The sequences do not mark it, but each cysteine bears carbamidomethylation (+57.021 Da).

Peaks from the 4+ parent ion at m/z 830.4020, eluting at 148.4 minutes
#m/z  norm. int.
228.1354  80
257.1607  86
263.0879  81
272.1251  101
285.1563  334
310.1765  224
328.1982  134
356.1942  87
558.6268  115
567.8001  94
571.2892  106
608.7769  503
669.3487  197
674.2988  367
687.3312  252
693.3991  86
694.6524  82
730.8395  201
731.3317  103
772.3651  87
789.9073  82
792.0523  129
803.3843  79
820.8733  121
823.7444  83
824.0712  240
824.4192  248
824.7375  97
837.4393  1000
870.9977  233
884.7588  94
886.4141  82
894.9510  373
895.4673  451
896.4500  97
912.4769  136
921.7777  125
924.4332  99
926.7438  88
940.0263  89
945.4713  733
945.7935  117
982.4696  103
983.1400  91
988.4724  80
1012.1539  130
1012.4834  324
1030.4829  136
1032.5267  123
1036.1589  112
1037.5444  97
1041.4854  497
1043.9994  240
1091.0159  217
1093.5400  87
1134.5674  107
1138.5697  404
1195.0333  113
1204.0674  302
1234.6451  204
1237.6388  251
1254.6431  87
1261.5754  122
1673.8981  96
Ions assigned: nothing assigned
Sequences that fit: no confident match
Neutral mass: 3317.579 Da

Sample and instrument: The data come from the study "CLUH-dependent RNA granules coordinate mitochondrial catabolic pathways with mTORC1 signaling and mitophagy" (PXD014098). The origin of the sample is Mus musculus. Sample conditions: material: primary hepatocytes; genotype: liver-specific Cluh knockout. The proteins were cleaved with trypsin. The mass spectrometer used was Q Exactive, with HCD as the fragmentation method.